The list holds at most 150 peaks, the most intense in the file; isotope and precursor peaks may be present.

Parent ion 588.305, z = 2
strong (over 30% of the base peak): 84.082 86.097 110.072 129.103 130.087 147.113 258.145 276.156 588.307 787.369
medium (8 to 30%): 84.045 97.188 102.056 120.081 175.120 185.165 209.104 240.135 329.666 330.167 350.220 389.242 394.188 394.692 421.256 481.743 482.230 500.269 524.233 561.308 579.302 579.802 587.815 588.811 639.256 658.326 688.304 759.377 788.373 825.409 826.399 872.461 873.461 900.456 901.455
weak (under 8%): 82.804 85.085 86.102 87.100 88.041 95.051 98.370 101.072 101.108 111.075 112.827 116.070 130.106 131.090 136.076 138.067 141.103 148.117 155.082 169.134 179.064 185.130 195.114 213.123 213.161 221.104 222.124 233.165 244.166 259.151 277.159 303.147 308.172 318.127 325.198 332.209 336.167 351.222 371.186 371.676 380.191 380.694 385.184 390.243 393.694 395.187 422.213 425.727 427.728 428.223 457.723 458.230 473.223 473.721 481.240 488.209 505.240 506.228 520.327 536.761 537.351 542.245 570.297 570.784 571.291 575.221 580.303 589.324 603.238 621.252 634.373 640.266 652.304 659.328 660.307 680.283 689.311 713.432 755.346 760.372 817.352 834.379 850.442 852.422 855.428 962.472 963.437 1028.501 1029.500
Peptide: LVHAVNEIEK and an aluminium ion in place of three protons (+23.958 Da), position not fixed by the fragments (prob. 0.90)
Precursor neutral mass: 1174.595 Da
What each peak is: [(84.045, "imm(E-H2O)"), (84.082, "imm(K-NH3)"), (85.085, "imm(K-NH3) isotope"), (86.097, "imm(L/I)"), (87.100, "imm(L/I) isotope"), (101.108, "imm(K)"), (102.056, "imm(E)"), (110.072, "imm(H)"), (111.075, "imm(H) isotope"), (129.103, "y(1)-H2O"), (130.087, "y(1)-NH3"), (130.106, "y(1)-H2O isotope"), (131.090, "y(1)-NH3 isotope"), (147.113, "y(1)"), (148.117, "y(1) isotope"), (185.165, "a(2)"), (209.104, "HA internal"), (213.161, "b(2)"), (258.145, "y(2)-H2O"), (259.151, "y(2)-H2O isotope"), (276.156, "y(2)"), (277.159, "y(2) isotope"), (308.172, "VHA internal"), (332.209, "b(3)-H2O"), (350.220, "b(3)"), (351.222, "b(3) isotope"), (385.184, "b(7)-H2O++"), (389.242, "y(3)"), (390.243, "y(3) isotope"), (394.188, "b(7)++"), (394.692, "b(7)++ isotope"), (421.256, "b(4)"), (473.223, "y(8)-H2O++"), (473.721, "y(8)-H2O++ isotope"), (482.230, "y(8)++"), (520.327, "b(5)"), (524.233, "y(4)-H2O"), (542.245, "y(4)"), (579.302, "precursor-H2O++"), (579.802, "precursor-H2O++ isotope"), (580.303, "precursor-H2O++ 2nd isotope"), (588.307, "precursor++"), (588.811, "precursor++ isotope"), (634.373, "b(6)"), (639.256, "y(5)-NH3"), (640.266, "y(5)-NH3 isotope"), (755.346, "y(6)"), (759.377, "a(7)"), (787.369, "b(7)"), (788.373, "b(7) isotope"), (826.399, "y(7)"), (872.461, "a(8)"), (873.461, "a(8) isotope"), (900.456, "b(8)"), (901.455, "b(8) isotope"), (1029.500, "b(9)")]

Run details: Enzyme: trypsin. Instrument = Q Exactive HF.